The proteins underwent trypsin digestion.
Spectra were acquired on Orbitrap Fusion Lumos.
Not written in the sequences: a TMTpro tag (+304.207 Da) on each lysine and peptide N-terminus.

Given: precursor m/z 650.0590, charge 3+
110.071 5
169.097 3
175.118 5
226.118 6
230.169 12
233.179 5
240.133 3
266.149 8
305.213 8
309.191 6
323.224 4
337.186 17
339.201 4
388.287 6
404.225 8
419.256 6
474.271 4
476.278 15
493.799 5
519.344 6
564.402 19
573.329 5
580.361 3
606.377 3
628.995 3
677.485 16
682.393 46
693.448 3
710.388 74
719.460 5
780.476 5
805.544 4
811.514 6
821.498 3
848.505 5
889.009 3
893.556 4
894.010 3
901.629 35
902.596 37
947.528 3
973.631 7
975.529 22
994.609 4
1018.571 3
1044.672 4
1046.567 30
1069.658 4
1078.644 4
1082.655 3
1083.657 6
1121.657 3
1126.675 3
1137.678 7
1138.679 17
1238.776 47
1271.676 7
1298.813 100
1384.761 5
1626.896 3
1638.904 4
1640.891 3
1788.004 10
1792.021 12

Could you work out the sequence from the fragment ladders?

The uncharged mass of the precursor at m/z 650.0590 (3+) is 1947.155 Da.

y series, read from the C-terminus, starting from water plus a proton (19.018):
y2 564.402: +545.384 = a gap that fits K(+304.21) + L/I (order open)
y3 677.485: +113.083 = L/I
y4 805.544: +128.059 = Q
y5 902.596: +97.052 = P
y6 973.631: +71.035 = A
y7 1044.672: +71.041 = A
y9 1238.776: +194.104 = tentatively P + P
Gap from the last y ion to MH+: 709.39 = unidentified residues

b ladder from the N-terminus, baseline proton = 1.007:
b1 419.256: +418.249 = N with the terminal +304.21
b2 476.278: +57.022 = G
b3 573.329: +97.051 = P
b4 710.388: +137.059 = H
b? 975.529: +265.141 = unidentified residues
b? 1046.567: +71.038 = A
b? 1271.676: +225.109 = a gap that fits P + Q (order open)
b? 1384.761: +113.085 = L/I
Subtract the last b ion from the whole peptide (MH+, less water): 545.39 = a gap that fits K(+304.21) + L/I (order open)

What the steps support is NGPH(194.104 Da)AAPQL(545.384 Da); they leave the rest open. I and L are not distinguished.

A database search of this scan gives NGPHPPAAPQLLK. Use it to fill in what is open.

PP accounts for the 194.104 gap (calc. 194.106).
LK(tmtpro) accounts for the 545.384 gap (calc. 545.386).
Its calculated mass is 1947.155 Da, and the precursor gives 1947.155.

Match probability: 99%
Annotation:
110.071,immonium H
169.097,internal PA
226.118,internal PQ
240.133,internal PAA
266.149,internal PPA
305.213,intact tag
337.186,internal PPAA
339.201,internal PQL
404.225,b5++
419.256,b1+
476.278,b2+
564.402,y2+
573.329,b3+
677.485,y3+
682.393,a4+
710.388,b4+
805.544,y4+
902.596,y5+
973.631,y6+
975.529,b7+
1018.571,a8+
1044.672,y7+
1046.567,b8+
1238.776,y9+
1271.676,b10+
1384.761,b11+